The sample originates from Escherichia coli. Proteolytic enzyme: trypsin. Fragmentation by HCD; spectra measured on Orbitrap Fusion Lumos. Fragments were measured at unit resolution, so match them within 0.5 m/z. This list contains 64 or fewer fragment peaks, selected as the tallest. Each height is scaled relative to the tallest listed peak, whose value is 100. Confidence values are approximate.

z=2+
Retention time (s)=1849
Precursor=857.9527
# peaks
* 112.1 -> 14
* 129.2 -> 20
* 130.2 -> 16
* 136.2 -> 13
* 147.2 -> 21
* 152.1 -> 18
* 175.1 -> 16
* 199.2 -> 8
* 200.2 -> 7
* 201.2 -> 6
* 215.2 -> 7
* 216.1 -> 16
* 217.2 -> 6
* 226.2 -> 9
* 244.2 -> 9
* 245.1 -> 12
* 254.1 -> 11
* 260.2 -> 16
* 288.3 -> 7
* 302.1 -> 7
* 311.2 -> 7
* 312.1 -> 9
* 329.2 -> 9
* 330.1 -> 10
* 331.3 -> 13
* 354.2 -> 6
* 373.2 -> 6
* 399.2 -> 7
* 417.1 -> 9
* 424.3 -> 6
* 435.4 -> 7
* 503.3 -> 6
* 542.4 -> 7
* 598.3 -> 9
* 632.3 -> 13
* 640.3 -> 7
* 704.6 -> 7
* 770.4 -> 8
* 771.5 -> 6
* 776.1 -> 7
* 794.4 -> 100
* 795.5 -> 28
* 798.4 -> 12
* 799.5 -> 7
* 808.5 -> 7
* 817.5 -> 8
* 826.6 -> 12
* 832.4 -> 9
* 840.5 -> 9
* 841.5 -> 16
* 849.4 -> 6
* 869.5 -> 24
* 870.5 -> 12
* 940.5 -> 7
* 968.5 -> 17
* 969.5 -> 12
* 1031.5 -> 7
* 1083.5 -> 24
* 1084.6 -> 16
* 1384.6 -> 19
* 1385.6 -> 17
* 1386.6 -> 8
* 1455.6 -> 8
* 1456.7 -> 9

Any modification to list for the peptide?
No.

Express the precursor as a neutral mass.
1713.891 Da, the result of (m/z minus 1.00728) times 2.

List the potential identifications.
VGGRVESLAVDEGDAIK - 99%

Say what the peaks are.
129.2 (a2 or y1-H2O), 147.2 (y1), 260.2 (y2), 331.3 (y3), 435.4 (b9^2+), 503.3 (y5), 542.4 (b11^2+), 598.3 (b6), 632.3 (y6), 770.4 (a8), 798.4 (b8), 799.5 (b8 isotope), 808.5 (y16^2+), 841.5 (a9), 869.5 (b9), 870.5 (b9 isotope), 940.5 (a10), 968.5 (b10), 969.5 (b10 isotope), 1083.5 (b11), 1084.6 (b11 isotope), 1384.6 (b14), 1385.6 (b14 isotope), 1455.6 (b15)